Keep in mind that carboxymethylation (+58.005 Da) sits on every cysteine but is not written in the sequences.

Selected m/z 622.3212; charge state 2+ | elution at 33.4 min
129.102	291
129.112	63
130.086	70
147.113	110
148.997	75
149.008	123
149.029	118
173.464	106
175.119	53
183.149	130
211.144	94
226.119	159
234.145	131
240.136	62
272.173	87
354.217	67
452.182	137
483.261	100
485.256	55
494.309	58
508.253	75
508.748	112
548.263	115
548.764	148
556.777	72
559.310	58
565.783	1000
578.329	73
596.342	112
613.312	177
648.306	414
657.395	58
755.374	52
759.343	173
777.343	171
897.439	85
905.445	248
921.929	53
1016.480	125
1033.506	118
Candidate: LPQKEPVGCSK (0.99)
Modified residues: only the fixed ones
Formula: C53H90N14O18S
Calculated monoisotopic mass: 1242.6278 Da
Cleavages seen: 8 of 10
Source protein: NHS-like protein 3 (NHSL3, Q9P206)
Residues: 796-806
Taxon: Homo sapiens
Neutral mass: 1242.628 Da
Stretches of unproven order: P6-V7, G8-C9
Annotated peaks: 129.102 y1-H2O, 130.086 y1-NH3, 147.113 y1, 183.149 a2, 211.144 b2, 226.119 internal PQ, 234.145 y2, 354.217 internal PQK, 452.182 y4, 483.261 internal PQKE, 508.253 y9-H2O^2, 508.748 y9-NH3^2, 556.777 y10-H2O^2, 565.783 y10^2, 578.329 b5-H2O, 596.342 b5, 613.312 p-H2O^2, 648.306 y6, 759.343 y7-H2O, 777.343 y7, 905.445 y8, 1016.480 y9-NH3, 1033.506 y9

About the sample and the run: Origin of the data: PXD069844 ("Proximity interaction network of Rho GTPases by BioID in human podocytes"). Species: Homo sapiens. Conditions of this sample: material: immortalized podocytes, streptavidin pulldown; treatment: BioID bait Rac1; genotype: nucleotide-free mutant. Protease: trypsin. Spectra from Orbitrap Fusion.